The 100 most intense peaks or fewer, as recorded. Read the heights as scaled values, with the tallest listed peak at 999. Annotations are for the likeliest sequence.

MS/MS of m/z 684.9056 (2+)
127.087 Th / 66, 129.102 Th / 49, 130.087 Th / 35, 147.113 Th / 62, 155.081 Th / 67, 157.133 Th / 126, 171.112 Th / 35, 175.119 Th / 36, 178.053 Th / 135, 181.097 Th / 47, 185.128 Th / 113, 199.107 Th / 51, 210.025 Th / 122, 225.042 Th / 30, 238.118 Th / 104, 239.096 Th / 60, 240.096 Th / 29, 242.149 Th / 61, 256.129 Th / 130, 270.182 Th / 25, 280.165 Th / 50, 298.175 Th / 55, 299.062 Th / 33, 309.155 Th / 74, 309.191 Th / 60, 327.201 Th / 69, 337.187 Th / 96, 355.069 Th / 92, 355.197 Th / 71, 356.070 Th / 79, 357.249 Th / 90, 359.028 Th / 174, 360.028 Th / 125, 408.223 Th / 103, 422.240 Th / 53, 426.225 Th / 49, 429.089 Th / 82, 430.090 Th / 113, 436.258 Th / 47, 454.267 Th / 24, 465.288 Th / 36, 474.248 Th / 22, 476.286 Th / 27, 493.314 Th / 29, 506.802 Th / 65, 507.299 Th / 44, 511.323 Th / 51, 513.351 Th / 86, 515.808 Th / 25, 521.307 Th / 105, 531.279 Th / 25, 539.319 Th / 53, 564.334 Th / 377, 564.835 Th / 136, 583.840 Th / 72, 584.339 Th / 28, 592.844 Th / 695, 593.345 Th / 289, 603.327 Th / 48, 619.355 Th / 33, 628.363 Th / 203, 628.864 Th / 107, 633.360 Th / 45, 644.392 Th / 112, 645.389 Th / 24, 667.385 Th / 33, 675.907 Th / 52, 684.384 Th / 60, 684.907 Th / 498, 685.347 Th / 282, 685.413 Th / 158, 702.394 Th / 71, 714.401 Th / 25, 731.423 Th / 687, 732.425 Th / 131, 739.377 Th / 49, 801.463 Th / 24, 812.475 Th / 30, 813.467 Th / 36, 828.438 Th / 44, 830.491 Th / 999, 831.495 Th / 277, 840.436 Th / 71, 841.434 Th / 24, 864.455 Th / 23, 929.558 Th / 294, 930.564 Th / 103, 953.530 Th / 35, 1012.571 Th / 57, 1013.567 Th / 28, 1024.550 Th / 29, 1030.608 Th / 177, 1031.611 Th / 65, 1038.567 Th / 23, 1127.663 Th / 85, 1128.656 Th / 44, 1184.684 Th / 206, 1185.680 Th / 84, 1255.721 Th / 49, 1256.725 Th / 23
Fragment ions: 147.113 y1; 357.249 y3; 513.351 y4; 644.392 y5; 731.423 y6; 830.491 y7; 929.558 y8; 465.288 y8^2; 1030.608 y9; 515.808 y9^2; 1127.663 y10; 564.334 y10^2; 1184.684 y11; 592.844 y11^2; 1255.721 y12; 628.363 y12^2; 185.128 b2; 242.149 b3; 539.319 b6; 129.102 y1-18; 130.087 y1-17; 714.401 y6-17; 812.475 y7-18; 813.467 y7-17; 506.802 y9-18^2; 583.840 y11-18^2; 619.355 y12-18^2; 422.240 b5-18; 521.307 b6-18; 157.133 a2; 511.323 a6; 675.907 precursor-18^2; 684.907 precursor^2; 127.087 int. GP-28; 155.081 int. GP; 171.112 int. PT-28; 181.097 int. PT-18; 199.107 int. PT; 238.118 int. GPT-18; 256.129 int. GPT; 280.165 int. PTV-18; 298.175 int. PTV; 355.197 int. GPTV; 474.248 int. VSMR; 564.835 y10^2+i; 584.339 y11-18^2+i; 593.345 y11^2+i; 628.864 y12^2+i; 645.389 y5+i; 685.413 precursor^2+i; 732.425 y6+i; 831.495 y7+i; 930.564 y8+i; 1031.611 y9+i; 1128.656 y10+i; 1185.680 y11+i; 1256.725 y12+i
Shortlist: {"LAGPTVVSMRPLK": "99%"}
PTMs: none
Elemental formula: C61H109N17O16S
Monoisotopic mass: 1367.7959 Da
Error: +0.6 ppm
Source protein: Putative hydro-lyase PA2116 (PA2116, Q9I1Z9)
Position in protein: 162-174
Measured neutral mass: 1367.797 Da

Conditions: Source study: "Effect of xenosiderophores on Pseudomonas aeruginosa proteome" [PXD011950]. Taxonomy: Pseudomonas aeruginosa PAO1. The study asks how Pseudomonas aeruginosa changes its proteome when it senses siderophores made by other microbes (xenosiderophores). PAO1 was grown under iron starvation with or without different xenosiderophores, and cell lysates were analysed by shotgun proteomics in biological triplicates. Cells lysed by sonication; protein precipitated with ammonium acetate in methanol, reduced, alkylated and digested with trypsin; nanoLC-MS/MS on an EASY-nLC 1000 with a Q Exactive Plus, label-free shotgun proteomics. The sample: strain: PAO1; material: cell lysate; medium: iron-starvation medium. The enzyme used for digestion was trypsin.